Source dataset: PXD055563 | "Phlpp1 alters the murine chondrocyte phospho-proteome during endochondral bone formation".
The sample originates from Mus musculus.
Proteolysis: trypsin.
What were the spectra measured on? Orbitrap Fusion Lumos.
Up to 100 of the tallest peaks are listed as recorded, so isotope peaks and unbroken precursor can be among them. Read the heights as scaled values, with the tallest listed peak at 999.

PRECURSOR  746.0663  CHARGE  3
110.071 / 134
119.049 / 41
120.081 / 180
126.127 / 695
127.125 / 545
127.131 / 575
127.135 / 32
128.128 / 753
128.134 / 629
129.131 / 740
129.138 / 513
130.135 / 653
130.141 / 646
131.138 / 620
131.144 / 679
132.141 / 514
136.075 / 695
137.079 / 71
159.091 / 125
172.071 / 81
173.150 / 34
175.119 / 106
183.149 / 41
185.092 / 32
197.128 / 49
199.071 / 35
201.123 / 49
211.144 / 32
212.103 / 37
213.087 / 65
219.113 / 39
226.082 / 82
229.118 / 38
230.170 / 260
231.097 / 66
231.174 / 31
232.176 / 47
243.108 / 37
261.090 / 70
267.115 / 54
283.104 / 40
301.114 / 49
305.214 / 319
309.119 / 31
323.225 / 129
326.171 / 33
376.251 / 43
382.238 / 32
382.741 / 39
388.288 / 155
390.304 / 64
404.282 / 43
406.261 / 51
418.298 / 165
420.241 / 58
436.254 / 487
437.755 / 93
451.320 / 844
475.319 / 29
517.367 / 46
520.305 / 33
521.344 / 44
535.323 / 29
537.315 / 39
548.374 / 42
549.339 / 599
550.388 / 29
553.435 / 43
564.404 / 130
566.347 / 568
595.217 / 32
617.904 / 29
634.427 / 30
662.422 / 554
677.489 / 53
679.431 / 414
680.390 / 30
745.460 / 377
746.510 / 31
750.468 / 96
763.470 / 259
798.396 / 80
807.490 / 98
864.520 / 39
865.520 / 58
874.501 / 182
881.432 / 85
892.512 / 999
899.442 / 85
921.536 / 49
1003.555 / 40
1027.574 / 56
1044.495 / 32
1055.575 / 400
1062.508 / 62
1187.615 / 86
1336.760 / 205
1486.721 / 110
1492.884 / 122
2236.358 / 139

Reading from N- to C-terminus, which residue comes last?
Lysine [K].

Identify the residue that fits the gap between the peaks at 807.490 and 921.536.
Between the peaks lies a gap of 114.046, matching asparagine (N), for which the residue mass is 114.043.

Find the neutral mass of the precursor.
2235.177 Da, from (m/z − 1.00728) × 3.

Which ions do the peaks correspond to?
126.127: reporter ion, 127.125: reporter ion, 127.131: reporter ion, 127.135: reporter ion, 128.128: reporter ion, 128.134: reporter ion, 129.131: reporter ion, 129.138: reporter ion, 130.135: reporter ion, 130.141: reporter ion, 131.138: reporter ion, 131.144: reporter ion, 132.141: reporter ion, 136.075: Imm-Y, 137.079: Imm-Y iso1, 172.071: internal-NG, 201.123: internal-LD-CO, 213.087: internal-TE-H2O, 229.118: internal-LD, 231.097: internal-TE, 243.108: internal-NGA, 261.090: internal-ME, 283.104: internal-ENG-H2O, 301.114: internal-ENG, 305.214: tag ion, 436.254: b1, 451.320: y1, 521.344: a2, 549.339: b2, 566.347: y2, 634.427: a3, 662.422: b3, 679.431: y3, 750.468: y4, 763.470: b4, 807.490: y5, 864.520: a5, 874.501: b5-H2O, 892.512: b5, 921.536: y6, 1055.575: b6, 1486.721: b10

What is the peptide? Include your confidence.
1. [TMTpro]-MIITEYMENGALDK[TMTpro]: 99%

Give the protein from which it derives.
Ephrin type-A receptor 2 (Epha2, Q03145), residues 690 to 703.

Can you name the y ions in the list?
y1, y2, y3, y4, y5 and y6.

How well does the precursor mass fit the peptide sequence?
The theoretical value, m/z 746.0665, yields a relative error of -0.2 ppm.

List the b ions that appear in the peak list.
b1, b2, b3, b4, b5, b6 and b10.